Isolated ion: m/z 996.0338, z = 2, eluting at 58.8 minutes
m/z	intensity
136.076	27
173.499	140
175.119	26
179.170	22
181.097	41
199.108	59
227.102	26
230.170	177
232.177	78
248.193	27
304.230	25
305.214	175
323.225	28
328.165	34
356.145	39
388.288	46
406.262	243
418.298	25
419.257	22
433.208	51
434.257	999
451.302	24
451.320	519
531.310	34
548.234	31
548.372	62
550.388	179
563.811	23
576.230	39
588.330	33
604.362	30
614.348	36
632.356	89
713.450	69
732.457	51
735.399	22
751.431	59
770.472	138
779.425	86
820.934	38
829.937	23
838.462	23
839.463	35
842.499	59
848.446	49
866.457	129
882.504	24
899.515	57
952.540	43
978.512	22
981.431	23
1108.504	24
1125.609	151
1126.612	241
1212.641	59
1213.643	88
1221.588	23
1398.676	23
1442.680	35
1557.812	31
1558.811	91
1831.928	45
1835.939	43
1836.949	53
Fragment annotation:
ion	m/z
b1	434.257
y1	451.320
a1	406.262
y2	550.388
whole tag	305.214
y7	1125.609
y4	770.472
b5	866.457
b3	632.356
y8+i	1213.643
b4	779.425
y3	713.450
y8	1212.641
int PT	199.108
a4	751.431
y5	899.515
int PTFS	433.208
b5-H2O	848.446
int PT-H2O	181.097
int PEE	356.145
int PEEGY	576.230
b3-H2O	614.348
b2	531.310
y11	1557.812
a3	604.362
Y immonium	136.076
int PE	227.102
a5	838.462
b8	1221.588
Rank 1: [TMTpro]-EPTFSPEEGYVK[TMTpro] 99%
Mods: a TMTpro tag on the N-terminus and a TMTpro tag on K12
Elemental formula: C79[13C]14H141N15[15N]4O28
Explained intensity: 67%
Cleavages seen: 10 of 11
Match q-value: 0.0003
Order taken from the database: P6-E7

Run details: This one is from Rattus norvegicus. The enzyme used for digestion was trypsin. Peptides were fragmented with HCD and the spectra were recorded on Orbitrap Fusion.